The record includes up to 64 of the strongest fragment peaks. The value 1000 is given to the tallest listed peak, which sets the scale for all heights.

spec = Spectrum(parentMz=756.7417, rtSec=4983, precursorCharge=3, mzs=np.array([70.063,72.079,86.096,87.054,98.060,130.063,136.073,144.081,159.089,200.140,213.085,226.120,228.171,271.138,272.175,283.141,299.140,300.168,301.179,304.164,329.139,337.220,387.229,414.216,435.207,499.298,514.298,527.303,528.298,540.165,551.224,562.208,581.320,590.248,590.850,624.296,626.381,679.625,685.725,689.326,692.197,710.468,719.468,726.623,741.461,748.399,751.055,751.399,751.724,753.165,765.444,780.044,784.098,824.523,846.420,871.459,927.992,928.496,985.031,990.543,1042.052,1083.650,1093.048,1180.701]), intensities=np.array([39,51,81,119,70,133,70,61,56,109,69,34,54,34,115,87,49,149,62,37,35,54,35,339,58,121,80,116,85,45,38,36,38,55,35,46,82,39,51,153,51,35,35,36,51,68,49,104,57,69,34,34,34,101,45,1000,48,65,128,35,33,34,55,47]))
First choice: WLNIPDYDAPTQLVKPLER - 0.99
Modifications: none | Chemical formula: C105H162N26O30 | Monoisotopic mass: 2267.1950 Da | Share of listed intensity explained: 55% | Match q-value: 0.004 | Measured neutral mass: 2267.203 Da | Termini: one end was not made by the enzyme
Annotation:
imm. P 70.063
imm. V 72.079
imm. L/I 86.096
imm. N 87.054
imm. Y 136.073
imm. W 159.089
int PD 213.085
int VK 228.171
a2 272.175
b2 300.168
y2 304.164
b3 414.216
y4 514.298
b4 527.303
y10^2+ 590.850
y11^2+ 626.381
y6 741.461
precursor-NH3^3+ 751.055
y15^2+ 871.459
y16^2+ 927.992
y16^2+ isotope 928.496
y17^2+ 985.031
y9 1083.650
y10 1180.701

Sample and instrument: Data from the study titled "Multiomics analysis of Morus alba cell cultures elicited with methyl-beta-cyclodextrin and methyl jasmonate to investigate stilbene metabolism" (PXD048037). The sample under study is from Morus alba. Protease used: trypsin. Fragment spectra were generated by CID and measured on 6550 iFunnel Q-TOF LC/MS.